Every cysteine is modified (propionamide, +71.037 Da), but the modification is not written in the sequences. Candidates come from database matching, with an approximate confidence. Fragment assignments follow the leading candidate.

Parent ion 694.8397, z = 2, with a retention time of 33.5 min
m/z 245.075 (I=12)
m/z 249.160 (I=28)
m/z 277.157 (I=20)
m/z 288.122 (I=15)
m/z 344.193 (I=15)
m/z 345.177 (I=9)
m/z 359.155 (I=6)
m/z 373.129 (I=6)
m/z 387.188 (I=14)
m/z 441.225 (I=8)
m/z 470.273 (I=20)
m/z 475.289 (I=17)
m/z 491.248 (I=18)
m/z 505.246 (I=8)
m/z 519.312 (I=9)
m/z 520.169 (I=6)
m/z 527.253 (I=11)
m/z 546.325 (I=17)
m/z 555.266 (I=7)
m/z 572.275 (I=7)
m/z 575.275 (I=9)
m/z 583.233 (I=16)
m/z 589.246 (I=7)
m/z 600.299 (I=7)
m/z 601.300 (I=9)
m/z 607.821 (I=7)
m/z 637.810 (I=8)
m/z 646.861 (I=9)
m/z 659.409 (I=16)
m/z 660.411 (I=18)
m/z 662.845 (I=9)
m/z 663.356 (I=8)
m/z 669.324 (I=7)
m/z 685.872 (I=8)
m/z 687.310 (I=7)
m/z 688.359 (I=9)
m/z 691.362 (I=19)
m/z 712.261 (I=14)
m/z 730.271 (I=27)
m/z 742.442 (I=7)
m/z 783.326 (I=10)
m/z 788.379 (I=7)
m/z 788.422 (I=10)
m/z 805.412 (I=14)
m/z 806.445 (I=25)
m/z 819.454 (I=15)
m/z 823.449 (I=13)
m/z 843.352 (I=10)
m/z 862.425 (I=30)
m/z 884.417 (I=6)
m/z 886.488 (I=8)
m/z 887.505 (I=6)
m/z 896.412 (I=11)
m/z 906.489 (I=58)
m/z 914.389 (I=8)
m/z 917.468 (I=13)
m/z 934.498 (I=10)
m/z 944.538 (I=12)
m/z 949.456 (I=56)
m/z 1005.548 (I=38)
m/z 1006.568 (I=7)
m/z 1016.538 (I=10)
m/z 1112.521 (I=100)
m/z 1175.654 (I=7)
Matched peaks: 249.160 is a2+, 277.157 is b2+, 345.177 is y3-H2O+, 491.248 is y4+, 527.253 is b4+, 691.362 is y6+, 788.379 is y7-NH3+, 805.412 is y7+, 862.425 is y8+, 949.456 is y9+, 1112.521 is y10+
Peptide call: YIYSGNSLQDTK 0.99
Mods: none | Chemical formula: C61H93N15O22 | Monoisotopic mass: 1387.6620 Da | Error: +2.1 ppm | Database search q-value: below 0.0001 | Precursor neutral mass: 1387.665 Da | Cleavage: one end was not made by the enzyme

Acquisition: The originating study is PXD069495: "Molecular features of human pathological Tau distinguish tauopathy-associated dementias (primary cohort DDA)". The origin of the sample is Homo sapiens. For digestion, trypsin was used. The peptides were measured on timsTOF Pro.